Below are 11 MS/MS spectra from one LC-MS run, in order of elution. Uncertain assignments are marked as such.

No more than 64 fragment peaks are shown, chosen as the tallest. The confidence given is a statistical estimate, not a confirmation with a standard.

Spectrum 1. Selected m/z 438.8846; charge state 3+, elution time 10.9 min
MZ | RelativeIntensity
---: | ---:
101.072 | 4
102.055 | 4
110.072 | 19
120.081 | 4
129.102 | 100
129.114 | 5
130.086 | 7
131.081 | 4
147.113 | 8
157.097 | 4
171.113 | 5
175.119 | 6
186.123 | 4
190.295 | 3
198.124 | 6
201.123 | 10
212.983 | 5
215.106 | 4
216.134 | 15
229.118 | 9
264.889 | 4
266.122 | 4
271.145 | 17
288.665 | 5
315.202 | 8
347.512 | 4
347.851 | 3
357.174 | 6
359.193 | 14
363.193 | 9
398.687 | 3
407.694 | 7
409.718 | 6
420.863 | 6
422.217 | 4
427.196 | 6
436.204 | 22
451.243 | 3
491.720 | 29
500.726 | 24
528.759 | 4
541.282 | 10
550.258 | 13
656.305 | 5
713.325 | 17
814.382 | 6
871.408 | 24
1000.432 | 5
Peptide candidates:
1. SKVEGTGDTH(+57.02)AR | 70%
Fragment annotation:
| m/z | ion |
|---|---|
| 175.119 | y1 |
| 541.282 | y4 |
| 271.145 | y4(2+) |
| 656.305 | y5 |
| 713.325 | y6 |
| 357.174 | y6(2+) |
| 814.382 | y7 |
| 407.694 | y7(2+) |
| 871.408 | y8 |
| 436.204 | y8(2+) |
| 1000.432 | y9 |
| 500.726 | y9(2+) |
| 550.258 | y10(2+) |
| 216.134 | b2 |
| 315.202 | b3 |
| 398.687 | y7-18(2+) |
| 427.196 | y8-18(2+) |
| 491.720 | y9-18(2+) |
| 198.124 | b2-18 |
| 201.123 | int VE-28 |
| 229.118 | int VE |
| 266.122 | int H(+57.02)A |
| 102.055 | imm E |
| 110.072 | imm H |
| 129.114 | imm R |

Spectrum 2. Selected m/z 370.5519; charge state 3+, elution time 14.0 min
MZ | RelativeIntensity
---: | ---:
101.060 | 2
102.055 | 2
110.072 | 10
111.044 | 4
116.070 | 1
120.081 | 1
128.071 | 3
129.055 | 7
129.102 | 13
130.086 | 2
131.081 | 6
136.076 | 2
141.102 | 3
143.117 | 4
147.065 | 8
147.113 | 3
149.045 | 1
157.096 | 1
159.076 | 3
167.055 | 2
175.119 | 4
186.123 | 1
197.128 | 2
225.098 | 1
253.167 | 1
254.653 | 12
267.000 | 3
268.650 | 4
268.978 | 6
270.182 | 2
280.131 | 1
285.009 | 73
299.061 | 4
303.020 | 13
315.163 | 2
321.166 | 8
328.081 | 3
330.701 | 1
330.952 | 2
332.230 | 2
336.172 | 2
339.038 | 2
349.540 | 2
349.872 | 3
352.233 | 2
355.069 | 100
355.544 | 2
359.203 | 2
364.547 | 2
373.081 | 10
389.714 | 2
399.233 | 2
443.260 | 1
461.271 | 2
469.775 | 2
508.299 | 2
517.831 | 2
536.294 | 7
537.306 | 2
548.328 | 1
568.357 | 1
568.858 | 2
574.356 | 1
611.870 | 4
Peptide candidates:
1. IREHLEK(+57.02)K | 40%
Fragment annotation:
| m/z | ion |
|---|---|
| 147.113 | y1 |
| 332.230 | y2 |
| 461.271 | y3 |
| 574.356 | y4 |
| 399.233 | b3 |
| 536.294 | b4 |
| 268.650 | b4(2+) |
| 389.714 | b6(2+) |
| 129.102 | y1-18 |
| 130.086 | y1-17 |
| 443.260 | y3-18 |
| 253.167 | b2-17 |
| 508.299 | a4 |
| 364.547 | parent-18(3+) |
| 102.055 | imm E |
| 110.072 | imm H |

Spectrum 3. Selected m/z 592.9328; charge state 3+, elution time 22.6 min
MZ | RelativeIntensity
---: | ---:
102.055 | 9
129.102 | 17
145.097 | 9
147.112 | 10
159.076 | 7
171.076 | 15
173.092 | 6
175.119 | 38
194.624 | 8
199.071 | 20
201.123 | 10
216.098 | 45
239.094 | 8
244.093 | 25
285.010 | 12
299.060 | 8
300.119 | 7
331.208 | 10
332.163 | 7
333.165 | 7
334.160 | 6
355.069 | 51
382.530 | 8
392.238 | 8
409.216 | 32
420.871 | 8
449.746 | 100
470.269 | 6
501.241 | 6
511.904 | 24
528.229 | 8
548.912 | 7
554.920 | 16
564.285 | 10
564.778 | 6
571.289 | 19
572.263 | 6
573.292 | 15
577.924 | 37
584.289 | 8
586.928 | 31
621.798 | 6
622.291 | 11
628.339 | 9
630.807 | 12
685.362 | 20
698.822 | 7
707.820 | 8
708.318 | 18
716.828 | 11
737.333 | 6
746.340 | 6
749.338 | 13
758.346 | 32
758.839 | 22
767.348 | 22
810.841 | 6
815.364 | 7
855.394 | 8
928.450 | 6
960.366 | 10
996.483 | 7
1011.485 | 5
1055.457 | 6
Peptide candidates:
1. (+57.02)-GETGDDGRDGVGSEGRR | 30%
2. GE(+57.02)TGDDGRDGVGSEGRR | 10%
Fragment annotation (best match):
| m/z | ion |
|---|---|
| 175.119 | y1 |
| 194.624 | y3(2+) |
| 409.216 | y8(2+) |
| 573.292 | y11(2+) |
| 630.807 | y12(2+) |
| 716.828 | y14(2+) |
| 767.348 | y15(2+) |
| 511.904 | y15(3+) |
| 554.920 | y16(3+) |
| 244.093 | b2 |
| 960.366 | b9 |
| 564.285 | y11-18(2+) |
| 564.778 | y11-17(2+) |
| 621.798 | y12-18(2+) |
| 622.291 | y12-17(2+) |
| 707.820 | y14-18(2+) |
| 708.318 | y14-17(2+) |
| 758.346 | y15-18(2+) |
| 758.839 | y15-17(2+) |
| 216.098 | a2 |
| 586.928 | parent-18(3+) |
| 102.055 | imm E |

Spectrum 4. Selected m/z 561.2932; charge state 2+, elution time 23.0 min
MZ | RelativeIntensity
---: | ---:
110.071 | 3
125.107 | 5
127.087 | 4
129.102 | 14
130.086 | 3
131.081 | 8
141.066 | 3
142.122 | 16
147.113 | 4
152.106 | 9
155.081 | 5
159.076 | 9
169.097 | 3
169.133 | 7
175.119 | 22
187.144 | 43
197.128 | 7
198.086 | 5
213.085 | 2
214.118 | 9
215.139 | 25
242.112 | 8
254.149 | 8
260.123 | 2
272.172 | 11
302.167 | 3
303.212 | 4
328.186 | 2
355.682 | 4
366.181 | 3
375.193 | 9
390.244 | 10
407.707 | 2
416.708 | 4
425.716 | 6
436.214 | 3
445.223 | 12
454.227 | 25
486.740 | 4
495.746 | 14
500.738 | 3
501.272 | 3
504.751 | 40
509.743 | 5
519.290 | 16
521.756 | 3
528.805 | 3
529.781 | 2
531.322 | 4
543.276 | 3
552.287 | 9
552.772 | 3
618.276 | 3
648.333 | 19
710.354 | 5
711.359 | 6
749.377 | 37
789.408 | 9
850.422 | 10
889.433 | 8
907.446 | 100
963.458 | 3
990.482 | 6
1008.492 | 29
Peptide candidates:
1. LTGTTEESKR | 99%
Calculated monoisotopic mass: 1120.5724 Da
Precursor mass error: -0.5 ppm
Species: Mus musculus
Fragment annotation:
| m/z | ion |
|---|---|
| 175.119 | y1 |
| 303.212 | y2 |
| 390.244 | y3 |
| 519.290 | y4 |
| 648.333 | y5 |
| 749.377 | y6 |
| 375.193 | y6(2+) |
| 850.422 | y7 |
| 425.716 | y7(2+) |
| 907.446 | y8 |
| 454.227 | y8(2+) |
| 1008.492 | y9 |
| 504.751 | y9(2+) |
| 215.139 | b2 |
| 501.272 | y4-18 |
| 416.708 | y7-18(2+) |
| 889.433 | y8-18 |
| 445.223 | y8-18(2+) |
| 990.482 | y9-18 |
| 495.746 | y9-18(2+) |
| 197.128 | b2-18 |
| 254.149 | b3-18 |
| 187.144 | a2 |
| 552.287 | parent-18(2+) |
| 552.772 | parent-17(2+) |
| 131.081 | int TG-28 |
| 141.066 | int TG-18 |
| 159.076 | int TG |
| 242.112 | int TGT-18 |
| 260.123 | int TGT |

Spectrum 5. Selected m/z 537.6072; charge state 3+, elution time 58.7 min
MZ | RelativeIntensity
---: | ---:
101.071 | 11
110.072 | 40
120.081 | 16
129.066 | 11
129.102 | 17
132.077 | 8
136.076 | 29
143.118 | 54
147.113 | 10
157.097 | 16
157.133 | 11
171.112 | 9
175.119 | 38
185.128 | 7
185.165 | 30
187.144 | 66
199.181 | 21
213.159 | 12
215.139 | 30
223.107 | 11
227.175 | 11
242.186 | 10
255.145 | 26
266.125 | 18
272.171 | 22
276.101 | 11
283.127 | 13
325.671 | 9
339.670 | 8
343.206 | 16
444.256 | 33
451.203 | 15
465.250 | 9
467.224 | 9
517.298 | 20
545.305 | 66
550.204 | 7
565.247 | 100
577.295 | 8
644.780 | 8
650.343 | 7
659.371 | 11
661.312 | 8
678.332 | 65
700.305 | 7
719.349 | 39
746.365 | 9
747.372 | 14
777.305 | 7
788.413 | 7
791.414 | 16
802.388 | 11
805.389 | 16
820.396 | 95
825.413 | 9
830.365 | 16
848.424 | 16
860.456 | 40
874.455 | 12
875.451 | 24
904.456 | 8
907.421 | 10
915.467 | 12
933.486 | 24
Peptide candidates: no reliable match

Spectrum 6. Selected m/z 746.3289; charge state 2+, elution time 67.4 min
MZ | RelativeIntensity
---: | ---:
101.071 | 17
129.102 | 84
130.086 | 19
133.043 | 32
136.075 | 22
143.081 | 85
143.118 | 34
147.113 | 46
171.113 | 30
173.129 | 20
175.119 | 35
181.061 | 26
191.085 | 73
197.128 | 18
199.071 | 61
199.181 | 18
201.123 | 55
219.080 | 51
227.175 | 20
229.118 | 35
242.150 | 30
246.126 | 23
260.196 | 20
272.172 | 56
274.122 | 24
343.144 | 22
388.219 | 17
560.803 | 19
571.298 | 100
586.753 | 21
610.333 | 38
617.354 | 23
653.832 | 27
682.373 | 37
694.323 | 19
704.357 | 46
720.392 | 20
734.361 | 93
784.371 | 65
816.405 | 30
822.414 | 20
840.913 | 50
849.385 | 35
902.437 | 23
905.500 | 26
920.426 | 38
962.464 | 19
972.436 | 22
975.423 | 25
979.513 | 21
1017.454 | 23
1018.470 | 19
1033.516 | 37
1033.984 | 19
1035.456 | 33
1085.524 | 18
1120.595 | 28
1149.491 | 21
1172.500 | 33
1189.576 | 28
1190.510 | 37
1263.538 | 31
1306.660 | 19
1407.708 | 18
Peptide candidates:
1. VENNDADYP(+15.99)WPR | 40%
2. VENNDADYPW(+15.99)PR | 35%
Fragment annotation (best match):
| m/z | ion |
|---|---|
| 175.119 | y1 |
| 272.172 | y2 |
| 571.298 | y4 |
| 734.361 | y5 |
| 849.385 | y6 |
| 920.426 | y7 |
| 1035.456 | y8 |
| 1149.491 | y9 |
| 1263.538 | y10 |
| 229.118 | b2 |
| 201.123 | a2 |
| 136.075 | imm Y |

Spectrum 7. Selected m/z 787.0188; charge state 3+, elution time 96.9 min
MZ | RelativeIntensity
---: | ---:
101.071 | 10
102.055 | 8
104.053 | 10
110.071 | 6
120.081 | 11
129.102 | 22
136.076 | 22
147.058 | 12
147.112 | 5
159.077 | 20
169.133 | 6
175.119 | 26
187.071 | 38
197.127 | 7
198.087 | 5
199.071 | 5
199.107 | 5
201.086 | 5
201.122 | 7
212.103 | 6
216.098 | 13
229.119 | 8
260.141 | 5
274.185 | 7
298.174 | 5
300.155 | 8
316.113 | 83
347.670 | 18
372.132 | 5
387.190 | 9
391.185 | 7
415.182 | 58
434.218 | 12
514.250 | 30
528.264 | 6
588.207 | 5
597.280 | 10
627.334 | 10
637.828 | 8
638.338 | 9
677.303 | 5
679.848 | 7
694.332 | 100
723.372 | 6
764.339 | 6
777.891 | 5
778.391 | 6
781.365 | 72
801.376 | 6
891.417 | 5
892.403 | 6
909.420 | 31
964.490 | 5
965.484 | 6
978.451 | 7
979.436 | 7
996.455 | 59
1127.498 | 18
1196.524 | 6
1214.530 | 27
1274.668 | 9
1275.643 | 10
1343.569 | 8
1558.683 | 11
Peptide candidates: not identified

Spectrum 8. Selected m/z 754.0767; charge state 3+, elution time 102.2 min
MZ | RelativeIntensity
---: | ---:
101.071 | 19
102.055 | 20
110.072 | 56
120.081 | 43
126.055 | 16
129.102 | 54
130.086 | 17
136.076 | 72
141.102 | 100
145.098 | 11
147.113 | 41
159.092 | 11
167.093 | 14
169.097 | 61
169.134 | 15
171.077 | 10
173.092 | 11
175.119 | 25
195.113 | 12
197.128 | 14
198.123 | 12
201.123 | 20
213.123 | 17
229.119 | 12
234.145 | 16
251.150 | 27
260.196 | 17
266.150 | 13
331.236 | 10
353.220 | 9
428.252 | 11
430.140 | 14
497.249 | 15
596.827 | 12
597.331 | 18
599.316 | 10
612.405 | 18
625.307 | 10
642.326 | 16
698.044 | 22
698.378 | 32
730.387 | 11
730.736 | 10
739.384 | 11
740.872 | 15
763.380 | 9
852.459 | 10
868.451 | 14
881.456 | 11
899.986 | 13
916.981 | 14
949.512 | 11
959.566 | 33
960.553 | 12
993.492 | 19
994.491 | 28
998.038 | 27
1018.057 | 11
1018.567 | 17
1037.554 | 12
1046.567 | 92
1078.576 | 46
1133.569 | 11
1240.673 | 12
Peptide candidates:
1. APPPVAYNPIH(+57.02)SPSYPLAAIK | 70%
Fragment annotation:
| m/z | ion |
|---|---|
| 147.113 | y1 |
| 260.196 | y2 |
| 331.236 | y3 |
| 612.405 | y6 |
| 959.566 | y9 |
| 1240.673 | y11 |
| 899.986 | y16(2+) |
| 949.512 | y17(2+) |
| 998.038 | y18(2+) |
| 1046.567 | y19(2+) |
| 698.044 | y19(3+) |
| 169.097 | b2 |
| 266.150 | b3 |
| 129.102 | y1-18 |
| 130.086 | y1-17 |
| 1037.554 | y19-18(2+) |
| 599.316 | b11-17(2+) |
| 642.326 | b12-18(2+) |
| 141.102 | a2 |
| 169.134 | int PV-28 |
| 195.113 | int PP |
| 197.128 | int PV |
| 353.220 | int PLAA |
| 110.072 | imm H |
| 136.076 | imm Y |
| 698.378 | y19(3+) iso1 |

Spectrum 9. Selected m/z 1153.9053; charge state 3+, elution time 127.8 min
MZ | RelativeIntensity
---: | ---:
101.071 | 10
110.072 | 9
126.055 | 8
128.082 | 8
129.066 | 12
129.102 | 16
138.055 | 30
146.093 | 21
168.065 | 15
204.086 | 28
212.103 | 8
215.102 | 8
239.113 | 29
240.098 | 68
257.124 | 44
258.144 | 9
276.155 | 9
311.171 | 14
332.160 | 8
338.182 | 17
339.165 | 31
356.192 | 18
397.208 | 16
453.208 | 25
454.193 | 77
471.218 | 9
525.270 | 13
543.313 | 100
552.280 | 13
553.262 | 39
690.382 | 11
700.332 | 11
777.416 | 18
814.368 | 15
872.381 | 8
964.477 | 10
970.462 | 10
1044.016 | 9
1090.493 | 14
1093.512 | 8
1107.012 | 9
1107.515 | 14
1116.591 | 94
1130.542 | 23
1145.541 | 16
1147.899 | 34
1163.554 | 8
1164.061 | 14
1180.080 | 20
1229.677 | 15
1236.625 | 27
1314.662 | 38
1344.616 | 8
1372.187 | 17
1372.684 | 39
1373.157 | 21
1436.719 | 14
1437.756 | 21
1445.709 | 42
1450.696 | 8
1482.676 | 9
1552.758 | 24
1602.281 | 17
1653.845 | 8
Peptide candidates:
1. QQVDVFDGVLVC(+71.04)TGHHTDAHLPLESFPGIEK | 70%
Fragment annotation:
| m/z | ion |
|---|---|
| 276.155 | y2 |
| 543.313 | y5 |
| 690.382 | y6 |
| 777.416 | y7 |
| 1116.591 | y10 |
| 1229.677 | y11 |
| 1653.845 | y15 |
| 964.477 | y17(2+) |
| 1130.542 | y20(2+) |
| 1180.080 | y21(2+) |
| 1236.625 | y22(2+) |
| 1314.662 | y24(2+) |
| 1372.187 | y25(2+) |
| 1445.709 | y26(2+) |
| 1552.758 | y28(2+) |
| 1602.281 | y29(2+) |
| 257.124 | b2 |
| 356.192 | b3 |
| 471.218 | b4 |
| 129.102 | y1-18 |
| 258.144 | y2-18 |
| 239.113 | b2-18 |
| 240.098 | b2-17 |
| 338.182 | b3-18 |
| 339.165 | b3-17 |
| 453.208 | b4-18 |
| 454.193 | b4-17 |
| 552.280 | b5-18 |
| 553.262 | b5-17 |
| 700.332 | b6-17 |
| 814.368 | b7-18 |
| 872.381 | b8-17 |
| 970.462 | b9-18 |
| 1107.012 | b20-18(2+) |
| 1163.554 | b21-18(2+) |
| 1450.696 | b26-17(2+) |
| 101.071 | a1 |
| 1147.899 | parent-18(3+) |
| 215.102 | int VD |
| 332.160 | int SFP |
| 397.208 | int PGIE |
| 110.072 | imm H |
| 1107.515 | b20-18(2+) iso1 |
| 1164.061 | b21-18(2+) iso1 |
| 1372.684 | y25(2+) iso1 |

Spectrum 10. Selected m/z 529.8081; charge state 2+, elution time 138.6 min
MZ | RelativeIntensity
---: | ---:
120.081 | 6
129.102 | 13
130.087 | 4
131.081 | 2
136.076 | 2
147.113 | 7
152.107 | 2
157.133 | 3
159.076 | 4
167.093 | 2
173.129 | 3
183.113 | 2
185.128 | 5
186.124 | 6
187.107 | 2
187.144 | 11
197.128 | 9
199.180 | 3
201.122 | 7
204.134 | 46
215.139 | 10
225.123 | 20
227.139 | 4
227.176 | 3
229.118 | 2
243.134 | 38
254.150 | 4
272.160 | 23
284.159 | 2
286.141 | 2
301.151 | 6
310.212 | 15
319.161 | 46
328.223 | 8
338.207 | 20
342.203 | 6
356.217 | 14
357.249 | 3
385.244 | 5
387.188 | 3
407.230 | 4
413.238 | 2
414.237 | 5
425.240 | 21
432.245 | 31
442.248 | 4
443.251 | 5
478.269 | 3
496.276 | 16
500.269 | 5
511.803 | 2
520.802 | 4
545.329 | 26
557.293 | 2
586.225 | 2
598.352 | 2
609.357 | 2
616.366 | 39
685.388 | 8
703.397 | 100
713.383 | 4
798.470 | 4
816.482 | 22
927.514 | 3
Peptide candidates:
1. (+27.99)-LTLSALLDGK | 55%
2. LT(+27.99)LSALLDGK | 15%
3. LT(+27.99)LSALIDGK | 15%
Fragment annotation (best match):
| m/z | ion |
|---|---|
| 147.113 | y1 |
| 204.134 | y2 |
| 319.161 | y3 |
| 432.245 | y4 |
| 545.329 | y5 |
| 616.366 | y6 |
| 703.397 | y7 |
| 816.482 | y8 |
| 243.134 | b2 |
| 356.217 | b3 |
| 443.251 | b4 |
| 129.102 | y1-18 |
| 130.087 | y1-17 |
| 186.124 | y2-18 |
| 187.107 | y2-17 |
| 301.151 | y3-18 |
| 414.237 | y4-18 |
| 598.352 | y6-18 |
| 685.388 | y7-18 |
| 798.470 | y8-18 |
| 225.123 | b2-18 |
| 338.207 | b3-18 |
| 425.240 | b4-18 |
| 496.276 | b5-18 |
| 609.357 | b6-18 |
| 215.139 | a2 |
| 328.223 | a3 |
| 520.802 | parent-18(2+) |
| 131.081 | int SA-28 |
| 157.133 | int AL-28 |
| 159.076 | int SA |
| 173.129 | int LS-28 |
| 183.113 | int LS-18 |
| 185.128 | int AL |
| 199.180 | int LL-28 |
| 201.122 | int LS |
| 227.176 | int LL |
| 229.118 | int LD |
| 254.150 | int LSA-18 |
| 272.160 | int LSA |
| 286.141 | int LDG |
| 342.203 | int LLD |
| 385.244 | int LSAL |
| 413.238 | int ALLD |

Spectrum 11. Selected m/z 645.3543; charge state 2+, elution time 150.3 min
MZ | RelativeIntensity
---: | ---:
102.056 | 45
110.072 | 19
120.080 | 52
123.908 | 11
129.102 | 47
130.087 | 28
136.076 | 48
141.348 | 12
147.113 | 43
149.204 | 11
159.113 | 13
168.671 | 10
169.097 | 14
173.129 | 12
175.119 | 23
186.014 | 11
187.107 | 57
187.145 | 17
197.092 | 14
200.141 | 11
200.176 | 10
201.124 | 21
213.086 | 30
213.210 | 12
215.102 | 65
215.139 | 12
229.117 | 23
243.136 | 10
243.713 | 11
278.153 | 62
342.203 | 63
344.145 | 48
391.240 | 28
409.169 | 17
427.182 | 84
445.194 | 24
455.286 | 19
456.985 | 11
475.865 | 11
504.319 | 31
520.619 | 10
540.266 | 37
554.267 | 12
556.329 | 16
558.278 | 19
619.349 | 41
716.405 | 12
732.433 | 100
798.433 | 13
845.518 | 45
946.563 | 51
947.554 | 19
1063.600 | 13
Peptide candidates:
1. (+27.99)-SVETLLDLIMK | 90%
Calculated monoisotopic mass: 1288.6948 Da
Precursor mass error: -0.6 ppm
Species: Mus musculus
Fragment annotation:
| m/z | ion |
|---|---|
| 147.113 | y1 |
| 278.153 | y2 |
| 391.240 | y3 |
| 504.319 | y4 |
| 619.349 | y5 |
| 732.433 | y6 |
| 845.518 | y7 |
| 946.563 | y8 |
| 215.102 | b2 |
| 344.145 | b3 |
| 445.194 | b4 |
| 558.278 | b5 |
| 129.102 | y1-18 |
| 130.087 | y1-17 |
| 197.092 | b2-18 |
| 427.182 | b4-18 |
| 540.266 | b5-18 |
| 187.107 | a2 |
| 187.145 | int TL-28 |
| 201.124 | int VE-28 |
| 215.139 | int TL |
| 229.117 | int VE |
| 342.203 | int LLD |
| 455.286 | int LLDL |
| 102.056 | imm E |

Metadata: Sample origin: Mus musculus. Protein cleavage by trypsin.